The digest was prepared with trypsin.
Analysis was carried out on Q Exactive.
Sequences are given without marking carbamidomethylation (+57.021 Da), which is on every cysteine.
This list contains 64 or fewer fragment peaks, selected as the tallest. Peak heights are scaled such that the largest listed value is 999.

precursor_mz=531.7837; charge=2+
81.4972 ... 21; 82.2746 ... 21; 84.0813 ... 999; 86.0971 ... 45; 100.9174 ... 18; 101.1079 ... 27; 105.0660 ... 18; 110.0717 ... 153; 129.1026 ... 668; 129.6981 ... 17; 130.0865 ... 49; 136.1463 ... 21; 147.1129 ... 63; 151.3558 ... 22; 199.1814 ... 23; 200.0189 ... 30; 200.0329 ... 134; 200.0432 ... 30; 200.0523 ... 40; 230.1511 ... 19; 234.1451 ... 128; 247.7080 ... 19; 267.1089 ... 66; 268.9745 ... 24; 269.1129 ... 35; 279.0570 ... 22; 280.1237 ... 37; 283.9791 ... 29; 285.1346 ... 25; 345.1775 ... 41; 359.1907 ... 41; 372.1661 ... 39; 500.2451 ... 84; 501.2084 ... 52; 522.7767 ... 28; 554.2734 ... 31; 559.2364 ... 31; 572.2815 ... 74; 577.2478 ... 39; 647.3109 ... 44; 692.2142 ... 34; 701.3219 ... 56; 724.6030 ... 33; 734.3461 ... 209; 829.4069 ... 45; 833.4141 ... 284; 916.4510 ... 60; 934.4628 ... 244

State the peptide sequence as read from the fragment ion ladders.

The precursor sits at m/z 531.7837 with charge 2+, so the neutral mass is 1061.553 Da.

y series, read from the C-terminus, beginning at water plus a proton (19.018):
y1 147.1129: +128.0951 = K
y2 234.1451: +87.0322 = S
y4 500.2451: +266.1000 = a gap that may be E + H (this step gives no order)
y5 647.3109: +147.0658 = F
y6 734.3461: +87.0352 = S
y7 833.4141: +99.0680 = V
y8 934.4628: +101.0487 = T
Spacing between the final y ion and MH+: 128.10 = K

The b ions, taken from the N-terminus, build up from a proton (1.007):
b2 230.1511: +229.1438 = a gap that may be K + T (this step gives no order)
b(n) 916.4510: +686.2999 = a stretch of undetermined residues
Step from the last b ion to MH+ less water: 128.10 = K

These singly charged ions give only part of the sequence: KTVSF<266.1000>SK.

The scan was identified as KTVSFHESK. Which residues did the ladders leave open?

266.1000 Da is HE, whose residues add up to 266.102.
Total: 1061.551 Da calculated, 1061.553 Da from the precursor.

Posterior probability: 0.99
Matched peaks: 84.0813 (Imm-K-NH3), 101.1079 (a1), 110.0717 (Imm-H), 129.1026 (y1-H2O), 130.0865 (y1-NH3), 147.1129 (y1), 230.1511 (b2), 234.1451 (y2), 345.1775 (y3-H2O), 372.1661 (internal SFH), 500.2451 (y4), 501.2084 (internal SFHE), 522.7767 (prec-H2O++), 647.3109 (y5), 734.3461 (y6), 833.4141 (y7), 916.4510 (b8), 934.4628 (y8)